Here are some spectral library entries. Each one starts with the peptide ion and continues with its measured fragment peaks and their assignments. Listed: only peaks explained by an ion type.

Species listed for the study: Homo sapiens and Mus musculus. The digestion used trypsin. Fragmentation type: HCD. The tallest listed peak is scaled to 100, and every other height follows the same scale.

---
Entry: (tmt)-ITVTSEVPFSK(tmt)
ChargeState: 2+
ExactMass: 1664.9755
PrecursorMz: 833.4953
mz: [230.170, 315.259, 343.254, 376.275, 426.291, 444.303, 463.308, 515.371, 543.370, 644.417, 707.428, 713.434, 731.452, 806.498, 824.488, 842.482, 860.490, 931.569, 959.558, 1022.567, 1123.617, 1222.687, 1323.730]
intensity: [95, 25, 35, 31, 4, 27, 20, 7, 20, 11, 100, 4, 10, 17, 7, 10, 39, 5, 29, 10, 15, 6, 17]
label: ["cleaved tag", "a1", "b1", "y1", "b2-H2O", "b2", "y2", "a3", "b3", "b4", "y4", "b5-H2O", "b5", "y5", "precursor-H2O²⁺", "b6-H2O", "b6", "a7", "b7", "y7", "y8", "y9", "y10"]
P(correct): 99%

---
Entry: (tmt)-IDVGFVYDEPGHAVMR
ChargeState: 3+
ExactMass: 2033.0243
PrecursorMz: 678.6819
mz: [110.071, 120.080, 136.075, 167.092, 175.118, 195.088, 230.169, 245.077, 251.101, 266.125, 279.097, 289.132, 292.139, 306.159, 307.165, 315.259, 335.675, 343.254, 363.178, 378.166, 384.202, 405.227, 408.139, 439.718, 458.280, 462.245, 476.264, 529.357, 557.349, 593.290, 613.327, 614.370, 670.344, 733.443, 750.371, 761.438, 767.397, 832.511, 860.506, 878.428, 896.439, 1011.465, 1023.572, 1138.595, 1174.530, 1267.635, 1273.589]
intensity: [12, 25, 40, 3, 16, 3, 16, 6, 6, 3, 13, 3, 5, 6, 23, 5, 9, 11, 7, 5, 22, 10, 2, 16, 30, 6, 24, 2, 16, 3, 9, 75, 23, 29, 5, 100, 91, 9, 45, 9, 24, 24, 5, 21, 21, 7, 3]
label: ["imm(H)", "imm(F)", "imm(Y)", "int(GH-CO)", "y1", "int(GH)", "cleaved tag", "int(DE)", "int(YD-CO)", "int(GHA)", "int(YD)", "y2-NH3", "int(PGH)", "y2", "y5²⁺", "a1", "y6²⁺", "b1", "int(PGHA)", "int(VYD)", "y7²⁺", "y3", "int(YDE)", "y8-H2O²⁺", "b2", "int(PGHAV)", "y4", "a3", "b3", "int(PGHAVM)", "y5", "b4", "y6", "a5", "y7-NH3", "b5", "y7", "a6", "b6", "y8-H2O", "y8", "y9", "b7", "b8", "y10", "b9", "y11"]
P(correct): 99%